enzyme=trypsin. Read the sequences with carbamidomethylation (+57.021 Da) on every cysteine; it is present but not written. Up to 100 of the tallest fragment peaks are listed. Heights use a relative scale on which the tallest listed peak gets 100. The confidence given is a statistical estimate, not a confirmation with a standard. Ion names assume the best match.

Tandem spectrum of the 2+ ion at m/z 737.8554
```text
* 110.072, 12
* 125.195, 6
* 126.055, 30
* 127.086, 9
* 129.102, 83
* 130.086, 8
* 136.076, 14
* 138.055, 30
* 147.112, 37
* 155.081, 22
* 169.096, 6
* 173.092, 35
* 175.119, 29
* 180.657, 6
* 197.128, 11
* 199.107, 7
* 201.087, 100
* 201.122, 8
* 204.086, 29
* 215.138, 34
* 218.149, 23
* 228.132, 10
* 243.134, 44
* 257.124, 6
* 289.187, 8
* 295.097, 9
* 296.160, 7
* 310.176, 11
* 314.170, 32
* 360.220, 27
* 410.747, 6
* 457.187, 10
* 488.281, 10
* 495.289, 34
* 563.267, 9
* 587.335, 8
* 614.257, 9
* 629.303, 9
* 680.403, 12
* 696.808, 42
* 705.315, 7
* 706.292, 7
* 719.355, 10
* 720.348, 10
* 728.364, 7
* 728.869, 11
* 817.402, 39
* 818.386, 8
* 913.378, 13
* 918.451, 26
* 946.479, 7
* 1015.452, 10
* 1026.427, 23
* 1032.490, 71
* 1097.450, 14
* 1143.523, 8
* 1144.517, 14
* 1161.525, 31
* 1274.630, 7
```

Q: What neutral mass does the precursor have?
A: The m/z less the proton mass (1.00728), all multiplied by 2, is 1473.696 Da.

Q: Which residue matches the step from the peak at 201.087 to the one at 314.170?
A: The observed gap, 113.083, agrees with the residue mass of leucine or isoleucine (L/I), 113.084.

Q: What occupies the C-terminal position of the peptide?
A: The residue is lysine (K).

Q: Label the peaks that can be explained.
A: [(129.102, "y1-H2O"), (130.086, "y1-NH3"), (147.112, "y1"), (173.092, "a2"), (201.087, "b2"), (201.122, "y2-NH3"), (215.138, "EL-CO internal"), (218.149, "y2"), (228.132, "VQ internal"), (243.134, "EL internal"), (289.187, "y3"), (296.160, "b3-H2O"), (314.170, "b3"), (360.220, "y4"), (488.281, "y5"), (629.303, "y12-NH3^2"), (817.402, "y8"), (918.451, "y9"), (1015.452, "y10-NH3"), (1032.490, "y10"), (1143.523, "y11-H2O"), (1144.517, "y11-NH3"), (1161.525, "y11"), (1274.630, "y12")]

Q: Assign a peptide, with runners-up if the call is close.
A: {"AELENTDDVQAAAK": "99%"}

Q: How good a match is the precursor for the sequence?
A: Using the theoretical m/z of 737.8546, one obtains an error of +1.0 ppm.